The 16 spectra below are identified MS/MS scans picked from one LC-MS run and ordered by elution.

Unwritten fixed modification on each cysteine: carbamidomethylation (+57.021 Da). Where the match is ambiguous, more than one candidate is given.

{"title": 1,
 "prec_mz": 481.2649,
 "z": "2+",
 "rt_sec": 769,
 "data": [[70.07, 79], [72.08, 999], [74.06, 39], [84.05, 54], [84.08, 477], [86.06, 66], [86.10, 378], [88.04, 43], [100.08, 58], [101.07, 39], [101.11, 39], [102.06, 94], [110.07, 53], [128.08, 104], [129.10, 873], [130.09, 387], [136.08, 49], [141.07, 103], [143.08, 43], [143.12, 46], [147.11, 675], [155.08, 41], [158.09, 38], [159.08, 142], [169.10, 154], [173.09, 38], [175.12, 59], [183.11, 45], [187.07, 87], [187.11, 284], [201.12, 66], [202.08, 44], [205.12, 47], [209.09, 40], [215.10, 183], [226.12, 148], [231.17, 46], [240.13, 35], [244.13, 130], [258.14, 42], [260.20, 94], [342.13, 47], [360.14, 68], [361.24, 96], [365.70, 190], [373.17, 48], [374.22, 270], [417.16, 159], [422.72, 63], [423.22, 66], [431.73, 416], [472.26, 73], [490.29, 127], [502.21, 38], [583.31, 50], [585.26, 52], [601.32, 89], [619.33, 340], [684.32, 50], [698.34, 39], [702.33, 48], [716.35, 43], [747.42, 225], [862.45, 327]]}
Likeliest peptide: VDKEETIK, 0.99
Precursor mass error: +2.6 ppm
Observed mass: 960.515 Da
Peak annotations: 72.08 -> imm. V, 74.06 -> imm. T, 84.05 -> imm. E-H2O, 84.08 -> imm. K-NH3, 86.10 -> imm. L/I, 88.04 -> imm. D, 101.11 -> imm. K, 102.06 -> imm. E, 129.10 -> y1-H2O, 130.09 -> y1-NH3, 147.11 -> y1, 187.11 -> a2, 215.10 -> b2, 240.13 -> internal KE-H2O, 244.13 -> internal DK, 258.14 -> internal KE, 260.20 -> y2, 342.13 -> internal EET-H2O, 360.14 -> internal EET, 361.24 -> y3, 365.70 -> y6-NH3++, 373.17 -> internal DKE, 374.22 -> y6++, 422.72 -> y7-H2O++, 423.22 -> y7-NH3++, 431.73 -> y7++, 472.26 -> parent-H2O++, 490.29 -> y4, 502.21 -> internal DKEE, 601.32 -> y5-H2O, 619.33 -> y5, 684.32 -> b6-H2O, 702.33 -> b6, 747.42 -> y6, 862.45 -> y7

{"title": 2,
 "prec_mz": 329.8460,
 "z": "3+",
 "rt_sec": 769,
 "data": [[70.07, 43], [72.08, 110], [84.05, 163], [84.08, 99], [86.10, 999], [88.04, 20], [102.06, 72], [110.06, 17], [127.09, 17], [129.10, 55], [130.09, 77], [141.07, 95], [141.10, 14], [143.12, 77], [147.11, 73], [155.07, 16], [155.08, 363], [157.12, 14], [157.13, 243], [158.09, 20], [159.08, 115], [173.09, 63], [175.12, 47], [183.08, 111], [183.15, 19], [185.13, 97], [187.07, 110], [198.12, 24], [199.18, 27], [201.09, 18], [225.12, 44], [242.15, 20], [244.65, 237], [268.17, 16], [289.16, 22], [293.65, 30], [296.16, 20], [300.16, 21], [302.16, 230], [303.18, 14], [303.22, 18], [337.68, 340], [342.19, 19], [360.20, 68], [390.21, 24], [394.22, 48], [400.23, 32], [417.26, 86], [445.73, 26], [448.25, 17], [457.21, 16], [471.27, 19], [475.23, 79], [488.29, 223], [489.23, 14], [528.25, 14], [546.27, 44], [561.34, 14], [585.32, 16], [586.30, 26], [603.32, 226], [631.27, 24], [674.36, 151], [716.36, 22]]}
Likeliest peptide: EALADANRK, 0.99
Precursor mass error: +1.7 ppm
Observed mass: 986.516 Da
Peak annotations: 84.05 -> imm. E-H2O, 84.08 -> imm. K-NH3, 86.10 -> imm. L/I, 88.04 -> imm. D, 102.06 -> a1, 129.10 -> y1-H2O, 130.09 -> y1-NH3, 147.11 -> y1, 157.13 -> internal AL-CO, 159.08 -> internal AD-CO, 173.09 -> a2, 183.08 -> b2-H2O, 185.13 -> internal AL, 187.07 -> internal AD, 201.09 -> b2, 244.65 -> y4++, 293.65 -> y5-NH3++, 296.16 -> b3-H2O, 300.16 -> internal LAD, 302.16 -> y5++, 303.22 -> y2, 337.68 -> y6++, 342.19 -> internal ANR, 394.22 -> y7++, 400.23 -> y3-NH3, 417.26 -> y3, 457.21 -> internal DANR, 471.27 -> y4-NH3, 488.29 -> y4, 585.32 -> y5-H2O, 586.30 -> y5-NH3, 603.32 -> y5, 674.36 -> y6

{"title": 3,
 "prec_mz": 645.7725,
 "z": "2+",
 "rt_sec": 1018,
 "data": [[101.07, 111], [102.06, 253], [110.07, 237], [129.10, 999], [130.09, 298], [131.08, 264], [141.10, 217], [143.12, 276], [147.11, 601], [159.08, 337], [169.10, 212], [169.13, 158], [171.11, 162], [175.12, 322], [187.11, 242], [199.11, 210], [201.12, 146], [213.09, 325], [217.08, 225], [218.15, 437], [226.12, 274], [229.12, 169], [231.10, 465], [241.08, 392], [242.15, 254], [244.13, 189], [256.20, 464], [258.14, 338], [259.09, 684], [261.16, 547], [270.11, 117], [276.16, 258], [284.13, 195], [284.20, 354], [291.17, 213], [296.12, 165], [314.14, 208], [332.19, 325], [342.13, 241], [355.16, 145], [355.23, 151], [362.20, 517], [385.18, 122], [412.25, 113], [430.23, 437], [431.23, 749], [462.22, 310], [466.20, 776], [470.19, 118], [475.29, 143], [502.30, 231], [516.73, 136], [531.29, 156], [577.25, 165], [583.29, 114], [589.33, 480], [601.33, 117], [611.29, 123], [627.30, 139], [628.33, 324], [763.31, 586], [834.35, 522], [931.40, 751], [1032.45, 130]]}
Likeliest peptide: EETPAGEDGEEK, 0.99
Precursor mass error: +3.5 ppm
Observed mass: 1289.530 Da
Peak annotations: 102.06 -> a1, 129.10 -> y1-H2O, 130.09 -> y1-NH3, 147.11 -> y1, 226.12 -> internal PAG, 231.10 -> a2, 241.08 -> b2-H2O, 258.14 -> y2-H2O, 259.09 -> b2, 276.16 -> y2, 342.13 -> b3-H2O, 355.16 -> internal PAGE, 462.22 -> y4, 466.20 -> y9++, 470.19 -> internal PAGED, 516.73 -> y10++, 577.25 -> y5, 763.31 -> y7, 834.35 -> y8, 931.40 -> y9, 1032.45 -> y10

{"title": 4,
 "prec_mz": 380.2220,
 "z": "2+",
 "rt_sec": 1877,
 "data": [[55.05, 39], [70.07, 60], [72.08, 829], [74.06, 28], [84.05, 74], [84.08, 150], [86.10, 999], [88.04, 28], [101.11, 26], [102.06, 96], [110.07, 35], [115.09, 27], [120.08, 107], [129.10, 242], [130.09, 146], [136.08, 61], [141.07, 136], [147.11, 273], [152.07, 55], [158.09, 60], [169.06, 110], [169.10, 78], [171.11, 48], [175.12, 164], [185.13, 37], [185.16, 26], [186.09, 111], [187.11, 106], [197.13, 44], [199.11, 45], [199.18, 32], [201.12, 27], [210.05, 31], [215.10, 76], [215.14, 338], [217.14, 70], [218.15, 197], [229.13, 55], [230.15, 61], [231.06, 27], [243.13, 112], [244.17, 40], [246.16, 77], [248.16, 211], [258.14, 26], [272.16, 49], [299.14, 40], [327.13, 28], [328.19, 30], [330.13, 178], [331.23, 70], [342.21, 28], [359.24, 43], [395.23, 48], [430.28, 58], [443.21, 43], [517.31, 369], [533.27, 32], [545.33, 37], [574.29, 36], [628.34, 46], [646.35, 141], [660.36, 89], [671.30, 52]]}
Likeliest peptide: LESALAR, 0.99
Precursor mass error: +1.0 ppm
Observed mass: 758.429 Da
Peak annotations: 84.05 -> imm. E-H2O, 86.10 -> imm. L/I, 102.06 -> imm. E, 158.09 -> y1-NH3, 175.12 -> y1, 215.14 -> a2, 229.13 -> y2-NH3, 243.13 -> b2, 246.16 -> y2, 272.16 -> internal SAL, 342.21 -> y3-NH3, 359.24 -> y3, 430.28 -> y4, 517.31 -> y5, 628.34 -> y6-H2O, 646.35 -> y6

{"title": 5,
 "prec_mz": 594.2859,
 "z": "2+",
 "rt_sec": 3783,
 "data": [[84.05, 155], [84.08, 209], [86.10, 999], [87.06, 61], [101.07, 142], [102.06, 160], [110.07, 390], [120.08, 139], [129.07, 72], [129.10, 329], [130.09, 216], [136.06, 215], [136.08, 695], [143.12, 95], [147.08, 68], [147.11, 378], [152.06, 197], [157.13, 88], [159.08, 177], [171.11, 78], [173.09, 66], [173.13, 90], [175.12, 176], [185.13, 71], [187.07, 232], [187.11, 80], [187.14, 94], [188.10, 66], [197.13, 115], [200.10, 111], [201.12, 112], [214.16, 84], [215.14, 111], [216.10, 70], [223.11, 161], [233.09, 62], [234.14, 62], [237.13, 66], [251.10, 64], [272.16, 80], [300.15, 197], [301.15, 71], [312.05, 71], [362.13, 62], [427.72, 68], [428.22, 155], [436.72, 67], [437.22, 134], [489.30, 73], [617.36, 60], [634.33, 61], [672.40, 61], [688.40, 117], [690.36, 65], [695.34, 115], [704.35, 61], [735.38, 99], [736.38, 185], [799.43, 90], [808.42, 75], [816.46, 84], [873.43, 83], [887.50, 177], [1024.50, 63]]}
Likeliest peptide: YSELTSCLSK, 0.99
Precursor mass error: +2.7 ppm
Observed mass: 1186.557 Da
Peak annotations: 84.05 -> imm. E-H2O, 84.08 -> imm. K-NH3, 86.10 -> imm. L/I, 102.06 -> imm. E, 129.10 -> y1-H2O, 130.09 -> y1-NH3, 136.08 -> imm. Y, 147.11 -> y1, 223.11 -> a2, 233.09 -> b2-H2O, 234.14 -> y2, 251.10 -> b2, 362.13 -> b3-H2O, 695.34 -> y6, 808.42 -> y7, 1024.50 -> y9

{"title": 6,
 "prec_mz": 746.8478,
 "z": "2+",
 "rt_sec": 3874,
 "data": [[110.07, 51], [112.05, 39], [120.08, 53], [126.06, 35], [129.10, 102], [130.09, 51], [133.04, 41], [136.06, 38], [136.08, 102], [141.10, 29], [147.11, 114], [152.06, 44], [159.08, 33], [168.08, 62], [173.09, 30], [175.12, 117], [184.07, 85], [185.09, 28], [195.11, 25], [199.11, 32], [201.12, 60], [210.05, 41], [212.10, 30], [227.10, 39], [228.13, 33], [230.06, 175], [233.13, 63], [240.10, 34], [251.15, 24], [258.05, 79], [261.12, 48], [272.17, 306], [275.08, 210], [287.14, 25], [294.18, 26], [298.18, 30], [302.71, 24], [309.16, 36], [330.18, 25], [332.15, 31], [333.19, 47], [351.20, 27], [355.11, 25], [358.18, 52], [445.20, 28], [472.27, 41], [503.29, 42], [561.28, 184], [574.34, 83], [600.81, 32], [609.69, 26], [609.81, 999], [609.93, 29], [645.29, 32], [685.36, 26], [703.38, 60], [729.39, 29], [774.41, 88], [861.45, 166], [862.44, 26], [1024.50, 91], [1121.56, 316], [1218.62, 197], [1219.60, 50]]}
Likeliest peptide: CNPPYSAEAGISAR, 0.99
Precursor mass error: +2.3 ppm
Observed mass: 1491.681 Da
Peak annotations: 133.04 -> a1, 136.08 -> imm. Y, 159.08 -> internal SA, 175.12 -> y1, 195.11 -> internal PP, 201.12 -> internal IS, 212.10 -> internal NP, 233.13 -> internal PY-CO, 258.05 -> b2-NH3, 261.12 -> internal PY, 275.08 -> b2, 309.16 -> internal NPP, 333.19 -> y3, 355.11 -> b3-NH3, 358.18 -> internal PPY, 503.29 -> y5, 561.28 -> y11++, 574.34 -> y6, 600.81 -> y12-H2O++, 609.81 -> y12++, 685.36 -> y7-H2O, 703.38 -> y7, 774.41 -> y8, 861.45 -> y9, 1024.50 -> y10, 1121.56 -> y11, 1218.62 -> y12

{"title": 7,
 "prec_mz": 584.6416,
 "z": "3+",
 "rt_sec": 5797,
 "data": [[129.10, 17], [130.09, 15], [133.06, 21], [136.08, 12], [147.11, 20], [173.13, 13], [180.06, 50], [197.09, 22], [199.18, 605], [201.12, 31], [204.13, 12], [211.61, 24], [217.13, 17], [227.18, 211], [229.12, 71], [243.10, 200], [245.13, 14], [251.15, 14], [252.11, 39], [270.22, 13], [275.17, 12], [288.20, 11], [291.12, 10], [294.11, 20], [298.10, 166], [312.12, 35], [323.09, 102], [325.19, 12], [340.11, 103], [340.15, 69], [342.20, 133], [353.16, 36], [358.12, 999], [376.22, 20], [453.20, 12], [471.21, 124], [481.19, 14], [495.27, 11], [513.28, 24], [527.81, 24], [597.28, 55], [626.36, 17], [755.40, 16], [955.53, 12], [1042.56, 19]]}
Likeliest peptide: HNTPFLSSLELHTAGK, 0.90
Precursor mass error: +1.6 ppm
Observed mass: 1750.903 Da
Peak annotations: 129.10 -> y1-H2O, 130.09 -> y1-NH3, 147.11 -> y1, 204.13 -> y2, 252.11 -> b2, 275.17 -> y3, 353.16 -> b3, 376.22 -> y4, 495.27 -> y5-H2O, 513.28 -> y5, 597.28 -> b5, 626.36 -> y6, 755.40 -> y7, 955.53 -> y9, 1042.56 -> y10

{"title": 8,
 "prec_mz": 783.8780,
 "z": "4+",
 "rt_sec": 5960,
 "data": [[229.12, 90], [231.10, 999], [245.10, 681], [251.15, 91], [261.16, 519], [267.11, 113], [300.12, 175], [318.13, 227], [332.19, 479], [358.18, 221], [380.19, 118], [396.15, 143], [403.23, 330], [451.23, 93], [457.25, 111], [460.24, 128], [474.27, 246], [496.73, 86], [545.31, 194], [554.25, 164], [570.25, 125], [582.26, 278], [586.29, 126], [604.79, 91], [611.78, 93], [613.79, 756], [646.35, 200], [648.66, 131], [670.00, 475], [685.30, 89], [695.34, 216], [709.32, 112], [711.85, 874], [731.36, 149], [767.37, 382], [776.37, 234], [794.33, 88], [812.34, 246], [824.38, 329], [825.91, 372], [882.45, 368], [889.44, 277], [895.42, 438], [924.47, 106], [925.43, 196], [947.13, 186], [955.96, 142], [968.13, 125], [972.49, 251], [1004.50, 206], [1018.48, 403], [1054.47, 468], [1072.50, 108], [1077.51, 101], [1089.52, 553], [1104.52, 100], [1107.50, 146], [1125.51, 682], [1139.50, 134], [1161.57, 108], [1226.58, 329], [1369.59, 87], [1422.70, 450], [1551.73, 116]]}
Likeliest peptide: TESVEEHIEAPM(ox)IVEPVHAENETAAAAGGK, 0.99
Precursor mass error: +3.6 ppm
Observed mass: 3131.483 Da
Peak annotations: 229.12 -> internal VE, 231.10 -> b2, 245.10 -> internal PM(ox), 251.15 -> internal HI, 261.16 -> y3, 267.11 -> internal EH, 300.12 -> b3-H2O, 318.13 -> b3, 332.19 -> y4, 358.18 -> internal PM(ox)I, 380.19 -> internal EHI, 396.15 -> internal EEH, 403.23 -> y5, 451.23 -> internal HIEA, 457.25 -> internal PM(ox)IV, 474.27 -> y6, 545.31 -> y7, 554.25 -> b10-H2O++, 586.29 -> internal PM(ox)IVE, 604.79 -> y13-H2O++, 611.78 -> b11++, 613.79 -> y13++, 646.35 -> y8, 670.00 -> y20+++, 685.30 -> b12++, 711.85 -> y15++, 767.37 -> y16-H2O++, 776.37 -> y16++, 794.33 -> b7-H2O, 812.34 -> b7, 825.91 -> y17++, 882.45 -> y18++, 889.44 -> y10, 895.42 -> b16-H2O++, 925.43 -> b8, 955.96 -> y19++, 968.13 -> y28+++, 972.49 -> y20-CH4SO++, 1004.50 -> y20++, 1018.48 -> y11, 1054.47 -> b9, 1089.52 -> y12, 1104.52 -> y22++, 1107.50 -> b10-H2O, 1125.51 -> b10, 1226.58 -> y13, 1369.59 -> b12, 1422.70 -> y15, 1551.73 -> y16

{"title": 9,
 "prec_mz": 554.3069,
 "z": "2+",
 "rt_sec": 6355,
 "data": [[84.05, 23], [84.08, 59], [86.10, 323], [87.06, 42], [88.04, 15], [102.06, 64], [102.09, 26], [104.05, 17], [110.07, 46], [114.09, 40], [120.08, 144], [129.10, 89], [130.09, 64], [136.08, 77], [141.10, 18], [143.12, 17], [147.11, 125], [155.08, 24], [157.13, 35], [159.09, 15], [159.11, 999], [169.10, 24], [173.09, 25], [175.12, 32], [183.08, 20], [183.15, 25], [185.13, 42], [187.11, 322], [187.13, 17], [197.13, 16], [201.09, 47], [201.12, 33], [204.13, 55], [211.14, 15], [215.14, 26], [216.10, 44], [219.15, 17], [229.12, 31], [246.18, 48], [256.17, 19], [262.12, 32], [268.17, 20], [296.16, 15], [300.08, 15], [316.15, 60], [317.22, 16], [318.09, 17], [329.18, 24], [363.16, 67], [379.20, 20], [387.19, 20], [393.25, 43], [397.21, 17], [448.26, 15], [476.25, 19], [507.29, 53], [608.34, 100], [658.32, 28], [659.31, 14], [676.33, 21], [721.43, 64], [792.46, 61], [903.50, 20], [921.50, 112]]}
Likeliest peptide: SVEALTNFVK, 0.99
Precursor mass error: +1.9 ppm
Observed mass: 1106.599 Da
Peak annotations: 84.05 -> imm. E-H2O, 84.08 -> imm. K-NH3, 86.10 -> imm. L/I, 87.06 -> imm. N, 102.06 -> imm. E, 120.08 -> imm. F, 129.10 -> y1-H2O, 130.09 -> y1-NH3, 147.11 -> y1, 157.13 -> internal AL-CO, 159.11 -> a2, 169.10 -> b2-H2O, 173.09 -> internal EA-CO, 183.08 -> internal EA-H2O, 185.13 -> internal AL, 187.11 -> b2, 197.13 -> internal LT-H2O, 201.09 -> internal EA, 201.12 -> internal VE-CO, 215.14 -> internal LT, 216.10 -> internal TN, 229.12 -> internal VE, 246.18 -> y2, 262.12 -> internal NF, 296.16 -> y5-NH3++, 316.15 -> b3, 329.18 -> internal LTN, 363.16 -> internal TNF, 387.19 -> b4, 393.25 -> y3, 476.25 -> internal LTNF, 507.29 -> y4, 608.34 -> y5, 721.43 -> y6, 792.46 -> y7, 903.50 -> y8-H2O, 921.50 -> y8

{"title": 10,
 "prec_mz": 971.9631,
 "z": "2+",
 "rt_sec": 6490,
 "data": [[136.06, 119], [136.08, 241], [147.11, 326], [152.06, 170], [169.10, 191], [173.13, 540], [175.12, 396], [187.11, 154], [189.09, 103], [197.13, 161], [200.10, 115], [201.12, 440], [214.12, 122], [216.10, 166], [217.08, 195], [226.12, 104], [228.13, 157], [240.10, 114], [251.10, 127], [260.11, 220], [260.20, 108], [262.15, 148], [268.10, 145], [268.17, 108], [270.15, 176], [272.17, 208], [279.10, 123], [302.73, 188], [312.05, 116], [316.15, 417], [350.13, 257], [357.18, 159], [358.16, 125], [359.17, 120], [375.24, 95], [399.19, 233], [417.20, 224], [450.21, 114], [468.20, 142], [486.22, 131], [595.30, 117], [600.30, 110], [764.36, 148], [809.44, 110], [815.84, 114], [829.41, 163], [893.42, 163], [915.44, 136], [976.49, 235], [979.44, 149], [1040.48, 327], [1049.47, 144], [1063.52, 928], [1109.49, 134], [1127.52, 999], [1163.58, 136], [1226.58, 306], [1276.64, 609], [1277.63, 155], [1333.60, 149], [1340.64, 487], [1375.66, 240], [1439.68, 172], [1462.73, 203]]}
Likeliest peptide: SLDTSVNVSFEQM(ox)NLSR, 0.99
Precursor mass error: +0.7 ppm
Observed mass: 1941.912 Da
Peak annotations: 173.13 -> a2, 175.12 -> y1, 201.12 -> b2, 262.15 -> y2, 316.15 -> b3, 375.24 -> y3, 399.19 -> b4-H2O, 417.20 -> b4, 486.22 -> b5-H2O, 829.41 -> y7-CH4SO, 893.42 -> y7, 976.49 -> y8-CH4SO, 1040.48 -> y8, 1063.52 -> y9-CH4SO, 1127.52 -> y9, 1226.58 -> y10, 1340.64 -> y11, 1462.73 -> y13-CH4SO

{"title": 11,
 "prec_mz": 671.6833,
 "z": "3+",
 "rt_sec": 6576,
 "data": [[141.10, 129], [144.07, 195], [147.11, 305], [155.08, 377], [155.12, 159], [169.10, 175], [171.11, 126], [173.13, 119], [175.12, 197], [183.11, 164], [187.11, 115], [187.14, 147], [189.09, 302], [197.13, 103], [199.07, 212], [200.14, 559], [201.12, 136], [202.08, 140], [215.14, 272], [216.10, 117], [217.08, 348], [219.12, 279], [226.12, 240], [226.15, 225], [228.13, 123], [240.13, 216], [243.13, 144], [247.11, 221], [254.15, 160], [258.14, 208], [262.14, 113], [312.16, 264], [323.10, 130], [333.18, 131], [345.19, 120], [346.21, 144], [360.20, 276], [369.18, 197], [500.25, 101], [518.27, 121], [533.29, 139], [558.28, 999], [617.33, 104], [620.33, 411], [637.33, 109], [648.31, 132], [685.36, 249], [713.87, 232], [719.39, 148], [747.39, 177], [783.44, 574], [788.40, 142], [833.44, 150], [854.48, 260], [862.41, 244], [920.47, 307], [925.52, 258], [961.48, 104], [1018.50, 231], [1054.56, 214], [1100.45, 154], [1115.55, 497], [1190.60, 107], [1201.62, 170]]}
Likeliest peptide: DTLGSLGPAFEAAPKPDAQK, 0.99
Precursor mass error: +3.3 ppm
Observed mass: 2012.028 Da
Peak annotations: 147.11 -> y1, 189.09 -> a2, 199.07 -> b2-H2O, 217.08 -> b2, 226.12 -> internal GPA, 240.13 -> internal AAP, 258.14 -> y2-NH3, 312.16 -> b3-H2O, 346.21 -> y3, 369.18 -> b4-H2O, 558.28 -> y5, 637.33 -> internal PKPDAQ, 685.36 -> y13++, 713.87 -> y14++, 783.44 -> y7, 833.44 -> y17-H2O++, 854.48 -> y8, 925.52 -> y9, 1054.56 -> y10, 1201.62 -> y11

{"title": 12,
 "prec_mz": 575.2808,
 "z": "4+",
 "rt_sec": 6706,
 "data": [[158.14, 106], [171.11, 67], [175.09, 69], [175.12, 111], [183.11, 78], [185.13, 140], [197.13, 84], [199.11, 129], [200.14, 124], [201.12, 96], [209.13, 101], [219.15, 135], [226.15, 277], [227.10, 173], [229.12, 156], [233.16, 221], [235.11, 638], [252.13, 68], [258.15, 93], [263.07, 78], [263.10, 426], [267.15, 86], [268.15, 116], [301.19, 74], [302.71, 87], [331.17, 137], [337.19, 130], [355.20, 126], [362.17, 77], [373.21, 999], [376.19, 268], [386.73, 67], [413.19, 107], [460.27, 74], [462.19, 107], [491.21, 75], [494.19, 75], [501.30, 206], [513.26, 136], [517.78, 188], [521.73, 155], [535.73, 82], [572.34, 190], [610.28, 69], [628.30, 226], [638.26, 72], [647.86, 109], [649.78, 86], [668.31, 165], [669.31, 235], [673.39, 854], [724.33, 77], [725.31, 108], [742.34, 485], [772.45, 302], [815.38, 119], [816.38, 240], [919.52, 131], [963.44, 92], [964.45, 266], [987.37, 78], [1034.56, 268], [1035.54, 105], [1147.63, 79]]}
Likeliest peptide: KPTADDNM(ox)DFLDFVTAKPEK, 0.99
Precursor mass error: +2.4 ppm
Observed mass: 2297.094 Da
Peak annotations: 171.11 -> internal PT-CO, 183.11 -> internal VT-H2O, 199.11 -> internal PT, 200.14 -> internal AK, 201.12 -> internal VT, 209.13 -> b2-NH3, 226.15 -> b2, 227.10 -> internal PE, 229.12 -> internal LD, 235.11 -> internal DF-CO, 258.15 -> y2-H2O, 263.10 -> internal DF, 301.19 -> internal TAK, 337.19 -> y6++, 355.20 -> y3-H2O, 362.17 -> internal DFV, 373.21 -> y3, 376.19 -> internal DFL, 386.73 -> y7++, 460.27 -> y8++, 491.21 -> internal DFLD, 494.19 -> b9-NH3++, 501.30 -> y4, 513.26 -> b5, 517.78 -> y9++, 572.34 -> y5, 610.28 -> b6-H2O, 628.30 -> b6, 647.86 -> y11++, 673.39 -> y6, 724.33 -> b7-H2O, 725.31 -> b7-NH3, 742.34 -> b7, 772.45 -> y7, 919.52 -> y8, 963.44 -> b17++, 987.37 -> b9-NH3, 1034.56 -> y9, 1147.63 -> y10

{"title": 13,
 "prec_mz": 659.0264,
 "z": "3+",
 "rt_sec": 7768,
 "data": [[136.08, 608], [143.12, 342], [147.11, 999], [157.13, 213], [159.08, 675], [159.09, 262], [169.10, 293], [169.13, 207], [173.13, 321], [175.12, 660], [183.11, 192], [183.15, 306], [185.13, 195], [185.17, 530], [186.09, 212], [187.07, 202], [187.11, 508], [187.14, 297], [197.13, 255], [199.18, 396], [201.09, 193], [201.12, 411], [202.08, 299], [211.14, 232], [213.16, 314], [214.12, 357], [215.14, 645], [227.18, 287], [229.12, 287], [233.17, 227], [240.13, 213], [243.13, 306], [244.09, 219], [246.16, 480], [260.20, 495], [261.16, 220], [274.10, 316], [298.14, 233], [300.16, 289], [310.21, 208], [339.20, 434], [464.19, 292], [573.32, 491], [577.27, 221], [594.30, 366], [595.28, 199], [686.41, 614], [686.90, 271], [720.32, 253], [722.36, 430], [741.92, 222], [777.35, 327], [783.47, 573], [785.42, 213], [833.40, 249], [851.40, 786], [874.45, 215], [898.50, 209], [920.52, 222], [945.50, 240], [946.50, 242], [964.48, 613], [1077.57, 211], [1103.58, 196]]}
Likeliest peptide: QKTAAVDALLIEQFNTGR, 0.90
Precursor mass error: +2.0 ppm
Observed mass: 1974.057 Da
Peak annotations: 175.12 -> y1, 240.13 -> b2-NH3, 577.27 -> y5-NH3, 594.30 -> y5, 722.36 -> y6, 785.42 -> b8, 833.40 -> y7-H2O, 851.40 -> y7, 898.50 -> b9, 964.48 -> y8, 1077.57 -> y9

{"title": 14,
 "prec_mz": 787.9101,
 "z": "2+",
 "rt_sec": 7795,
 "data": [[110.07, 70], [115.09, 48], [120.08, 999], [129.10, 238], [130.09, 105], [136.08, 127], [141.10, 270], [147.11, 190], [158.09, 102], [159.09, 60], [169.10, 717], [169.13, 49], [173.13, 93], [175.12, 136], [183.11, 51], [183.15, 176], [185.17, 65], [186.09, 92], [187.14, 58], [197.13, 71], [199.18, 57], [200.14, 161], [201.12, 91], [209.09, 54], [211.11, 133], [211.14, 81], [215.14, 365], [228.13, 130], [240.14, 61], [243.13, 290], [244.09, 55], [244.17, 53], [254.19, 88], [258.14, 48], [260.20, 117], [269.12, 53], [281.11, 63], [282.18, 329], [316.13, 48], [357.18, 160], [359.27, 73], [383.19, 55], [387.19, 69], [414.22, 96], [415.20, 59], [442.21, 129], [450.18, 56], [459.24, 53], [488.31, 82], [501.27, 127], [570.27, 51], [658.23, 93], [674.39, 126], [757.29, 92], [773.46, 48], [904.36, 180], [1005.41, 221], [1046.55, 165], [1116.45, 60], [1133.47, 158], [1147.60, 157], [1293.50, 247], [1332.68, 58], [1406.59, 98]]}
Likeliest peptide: LENATGSEVWEVLK, 0.99
Precursor mass error: +4.4 ppm
Observed mass: 1573.806 Da
Peak annotations: 129.10 -> y1-H2O, 130.09 -> y1-NH3, 147.11 -> y1, 159.09 -> imm. W, 215.14 -> a2, 243.13 -> b2, 260.20 -> y2, 357.18 -> b3, 359.27 -> y3, 415.20 -> internal EVW, 488.31 -> y4, 674.39 -> y5, 773.46 -> y6, 1046.55 -> y9, 1147.60 -> y10, 1332.68 -> y12

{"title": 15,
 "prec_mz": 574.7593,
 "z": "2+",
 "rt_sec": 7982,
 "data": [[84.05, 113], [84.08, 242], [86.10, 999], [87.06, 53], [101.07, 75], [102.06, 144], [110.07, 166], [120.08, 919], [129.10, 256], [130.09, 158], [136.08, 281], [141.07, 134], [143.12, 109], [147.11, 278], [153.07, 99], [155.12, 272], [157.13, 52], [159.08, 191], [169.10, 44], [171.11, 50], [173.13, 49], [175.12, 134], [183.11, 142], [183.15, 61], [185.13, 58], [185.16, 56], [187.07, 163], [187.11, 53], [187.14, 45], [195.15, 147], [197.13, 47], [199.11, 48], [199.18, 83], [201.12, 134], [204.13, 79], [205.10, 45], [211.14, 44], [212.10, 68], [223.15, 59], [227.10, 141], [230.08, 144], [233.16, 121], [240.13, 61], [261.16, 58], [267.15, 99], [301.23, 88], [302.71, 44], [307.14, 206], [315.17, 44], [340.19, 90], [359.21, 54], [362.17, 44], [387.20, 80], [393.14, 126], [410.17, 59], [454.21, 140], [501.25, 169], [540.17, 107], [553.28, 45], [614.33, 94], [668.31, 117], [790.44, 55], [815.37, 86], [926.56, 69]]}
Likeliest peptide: GEFFDVFCK, 0.99
Precursor mass error: +2.8 ppm
Observed mass: 1147.504 Da
Peak annotations: 84.05 -> imm. E-H2O, 84.08 -> imm. K-NH3, 102.06 -> imm. E, 120.08 -> imm. F, 129.10 -> y1-H2O, 130.09 -> y1-NH3, 147.11 -> y1, 159.08 -> a2, 187.07 -> b2, 307.14 -> y2, 362.17 -> internal FDV, 410.17 -> internal FFD, 454.21 -> y3, 553.28 -> y4, 668.31 -> y5, 815.37 -> y6

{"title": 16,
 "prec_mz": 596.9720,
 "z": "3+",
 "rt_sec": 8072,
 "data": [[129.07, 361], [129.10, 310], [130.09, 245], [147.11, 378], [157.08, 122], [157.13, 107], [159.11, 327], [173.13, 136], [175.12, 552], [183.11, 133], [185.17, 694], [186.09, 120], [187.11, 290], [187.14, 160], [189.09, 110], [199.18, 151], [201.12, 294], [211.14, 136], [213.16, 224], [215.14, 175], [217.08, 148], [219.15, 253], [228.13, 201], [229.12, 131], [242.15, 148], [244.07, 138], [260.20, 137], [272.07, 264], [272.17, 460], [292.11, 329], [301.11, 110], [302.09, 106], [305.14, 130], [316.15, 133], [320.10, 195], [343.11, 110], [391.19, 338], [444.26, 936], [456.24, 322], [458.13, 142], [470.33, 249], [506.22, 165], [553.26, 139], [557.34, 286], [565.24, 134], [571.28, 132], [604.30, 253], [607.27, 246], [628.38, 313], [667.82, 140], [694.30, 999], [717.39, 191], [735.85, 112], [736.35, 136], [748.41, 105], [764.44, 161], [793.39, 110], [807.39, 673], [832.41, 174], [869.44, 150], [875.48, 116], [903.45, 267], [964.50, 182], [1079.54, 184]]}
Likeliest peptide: TDGPTVINALISTDSER, 0.99
Precursor mass error: +2.3 ppm
Observed mass: 1787.894 Da
Peak annotations: 175.12 -> y1, 189.09 -> a2, 217.08 -> b2, 391.19 -> y3, 506.22 -> y4, 553.26 -> b6-H2O, 571.28 -> b6, 607.27 -> y5, 694.30 -> y6, 807.39 -> y7, 869.44 -> b9, 903.45 -> y8-NH3, 964.50 -> b10-H2O

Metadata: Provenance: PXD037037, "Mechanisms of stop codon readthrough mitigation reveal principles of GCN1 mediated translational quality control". The study covers Caenorhabditis elegans and Homo sapiens. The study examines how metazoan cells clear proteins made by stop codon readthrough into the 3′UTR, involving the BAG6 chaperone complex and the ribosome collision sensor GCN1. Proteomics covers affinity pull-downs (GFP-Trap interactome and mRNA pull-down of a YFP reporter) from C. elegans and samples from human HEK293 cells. Digestion of the proteins employed trypsin. Data were collected with HCD fragmentation on Q Exactive HF.